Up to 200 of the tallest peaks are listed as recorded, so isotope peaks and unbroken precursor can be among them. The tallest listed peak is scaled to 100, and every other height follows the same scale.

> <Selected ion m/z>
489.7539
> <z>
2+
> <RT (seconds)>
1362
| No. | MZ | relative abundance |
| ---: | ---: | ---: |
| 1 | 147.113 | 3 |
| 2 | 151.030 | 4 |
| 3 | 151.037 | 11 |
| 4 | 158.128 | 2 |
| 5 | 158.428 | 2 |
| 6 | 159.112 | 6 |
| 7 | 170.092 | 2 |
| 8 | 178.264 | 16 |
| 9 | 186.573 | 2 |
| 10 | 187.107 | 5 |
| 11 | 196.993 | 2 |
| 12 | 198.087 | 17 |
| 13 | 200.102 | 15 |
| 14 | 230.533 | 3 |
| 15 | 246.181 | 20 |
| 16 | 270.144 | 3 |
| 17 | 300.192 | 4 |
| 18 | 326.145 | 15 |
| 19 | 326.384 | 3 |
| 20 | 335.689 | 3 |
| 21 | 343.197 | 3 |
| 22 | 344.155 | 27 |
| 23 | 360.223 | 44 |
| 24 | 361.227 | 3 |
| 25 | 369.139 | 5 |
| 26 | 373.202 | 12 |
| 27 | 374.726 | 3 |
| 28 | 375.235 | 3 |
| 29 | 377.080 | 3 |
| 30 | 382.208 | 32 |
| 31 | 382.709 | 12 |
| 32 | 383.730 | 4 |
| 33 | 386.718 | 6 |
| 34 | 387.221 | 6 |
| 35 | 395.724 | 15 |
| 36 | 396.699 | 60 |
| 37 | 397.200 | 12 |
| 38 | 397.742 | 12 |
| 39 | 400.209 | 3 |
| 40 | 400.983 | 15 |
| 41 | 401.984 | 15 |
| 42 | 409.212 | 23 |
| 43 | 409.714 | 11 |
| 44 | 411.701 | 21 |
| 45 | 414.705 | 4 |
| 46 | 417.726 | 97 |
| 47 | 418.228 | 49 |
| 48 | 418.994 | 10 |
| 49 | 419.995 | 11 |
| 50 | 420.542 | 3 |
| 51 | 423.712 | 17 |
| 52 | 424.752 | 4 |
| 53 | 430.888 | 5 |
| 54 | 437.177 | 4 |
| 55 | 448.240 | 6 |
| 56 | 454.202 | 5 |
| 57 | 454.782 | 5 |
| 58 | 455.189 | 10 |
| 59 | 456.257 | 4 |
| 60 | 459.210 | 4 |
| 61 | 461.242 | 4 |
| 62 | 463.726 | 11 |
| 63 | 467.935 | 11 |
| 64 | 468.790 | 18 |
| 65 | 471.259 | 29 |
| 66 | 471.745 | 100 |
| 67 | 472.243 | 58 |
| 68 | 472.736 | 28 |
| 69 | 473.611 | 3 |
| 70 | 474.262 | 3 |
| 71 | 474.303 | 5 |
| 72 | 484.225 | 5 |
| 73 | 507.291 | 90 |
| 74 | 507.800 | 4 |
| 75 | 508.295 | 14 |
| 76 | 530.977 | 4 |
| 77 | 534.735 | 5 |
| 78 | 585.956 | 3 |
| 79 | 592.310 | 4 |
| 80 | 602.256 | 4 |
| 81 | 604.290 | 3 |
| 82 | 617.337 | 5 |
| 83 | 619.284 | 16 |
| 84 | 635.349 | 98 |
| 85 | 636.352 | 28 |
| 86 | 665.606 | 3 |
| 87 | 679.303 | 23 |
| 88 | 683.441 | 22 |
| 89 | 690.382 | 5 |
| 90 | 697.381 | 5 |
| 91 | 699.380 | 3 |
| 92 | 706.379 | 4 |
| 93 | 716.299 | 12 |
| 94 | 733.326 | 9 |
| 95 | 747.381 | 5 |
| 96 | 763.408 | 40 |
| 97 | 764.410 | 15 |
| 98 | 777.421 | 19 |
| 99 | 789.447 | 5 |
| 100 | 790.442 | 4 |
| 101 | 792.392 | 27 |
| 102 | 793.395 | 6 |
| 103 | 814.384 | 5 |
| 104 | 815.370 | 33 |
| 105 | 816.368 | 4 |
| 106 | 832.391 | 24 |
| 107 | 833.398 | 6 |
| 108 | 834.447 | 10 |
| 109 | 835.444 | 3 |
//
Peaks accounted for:
147.113: y1
246.181: y2
360.223: y3
507.291: y4
635.349: y5
763.408: y6
382.208: y6^2
834.447: y7
417.726: y7^2
461.242: y8^2
344.155: b4
619.284: b6
733.326: b7
832.391: b8
343.197: y3-NH3
409.212: y7-NH3^2
198.087: b3-H2O
326.145: b4-H2O
454.202: b5-H2O
455.189: b5-NH3
602.256: b6-NH3
716.299: b7-NH3
814.384: b8-H2O
815.370: b8-NH3
200.102: internal AQ
361.227: y3 isotope
382.709: y6^2 isotope
409.714: y7-NH3^2 isotope
418.228: y7^2 isotope
508.295: y4 isotope
636.352: y5 isotope
764.410: y6 isotope
816.368: b8-NH3 isotope
833.398: b8 isotope
835.444: y7 isotope
ID: GSAQQFNVK
Estimated probability: 99%
Formula: C42H67N13O14 | Calculated mass: 977.4930 Da | Explained intensity: 51% | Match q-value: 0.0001 | Organism: Homo sapiens

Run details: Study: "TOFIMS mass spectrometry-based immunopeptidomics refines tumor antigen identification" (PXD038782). Origin (species): Homo sapiens. The study implements ion mobility timsTOF mass spectrometry for immunopeptidomics of HLA-presented peptides and compares it with orbitrap-based immunopeptidomics on benign and malignant primary samples of solid tissue and hematological origin. Benign tissue immunopeptidomes were used to build reference databases and to identify tumor antigens. Sample conditions: extract: HLA ligand immunoaffinity purification; method: Orbitrap Fusion Lumos DDA. Enzyme field: none; sample not digested. These are CID spectra.